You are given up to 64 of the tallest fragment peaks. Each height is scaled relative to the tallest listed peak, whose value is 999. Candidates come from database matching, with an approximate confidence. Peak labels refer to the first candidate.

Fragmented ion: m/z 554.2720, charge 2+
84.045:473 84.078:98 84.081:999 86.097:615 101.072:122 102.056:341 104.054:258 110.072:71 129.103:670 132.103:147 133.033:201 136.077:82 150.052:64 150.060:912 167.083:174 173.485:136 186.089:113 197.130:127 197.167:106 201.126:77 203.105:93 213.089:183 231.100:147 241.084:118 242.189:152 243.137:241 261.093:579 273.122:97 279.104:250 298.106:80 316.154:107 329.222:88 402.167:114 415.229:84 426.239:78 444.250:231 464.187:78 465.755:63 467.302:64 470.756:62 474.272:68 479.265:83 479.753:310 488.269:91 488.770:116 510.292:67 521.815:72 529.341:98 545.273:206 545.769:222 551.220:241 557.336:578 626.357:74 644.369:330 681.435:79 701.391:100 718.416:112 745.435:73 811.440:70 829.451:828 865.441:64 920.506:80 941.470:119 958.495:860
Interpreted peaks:
mz,ion
84.045,imm(E-H2O)
84.081,imm(K-NH3)
86.097,imm(L/I)
101.072,imm(Q)
102.056,imm(E)
104.054,imm(M)
150.060,y1
186.089,internal-GQ
201.126,internal-LS
242.189,b2
261.093,y2-H2O
273.122,internal-SGQ
279.104,y2
316.154,internal-LSD
329.222,b3
402.167,internal-SGQE
415.229,b8²⁺
426.239,b4-H2O
444.250,b4
464.187,y4
479.753,b9²⁺
529.341,a5
545.273,parent-H2O²⁺
545.769,parent-NH3²⁺
551.220,y5
557.336,b5
626.357,b6-H2O
644.369,b6
701.391,b7
811.440,b8-H2O
829.451,b8
941.470,b9-NH3
958.495,b9
Putative peptide: KLSDISGQEM
Chance of being right: 0.99
Alternative assignments: n/a
Mods: none
Formula: C45H78N12O18S
Theoretical neutral mass: 1106.5278 Da
Precursor error: +1.5 ppm
Share of listed intensity explained: 72%
Protein match: Focadhesin (FOCAD, Q5VW36)
Residues: 1104-1113
Protein's organism: Homo sapiens

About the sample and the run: The specimen is from Homo sapiens. Recorded for this sample: run type: fraction series; strain: SK-N-MC expressing HLA-A*02:01; material: cells; health: Ewing sarcoma; treatment: interferon gamma; dose: 100 IU/mL; time: 24 h; extract: HLA class I peptides (bb7.2 immunoprecipitation); fraction: 3. The peptides went into the measurement without being digested by a protease. The measurements used Orbitrap Fusion as the mass spectrometer and HCD for fragmentation.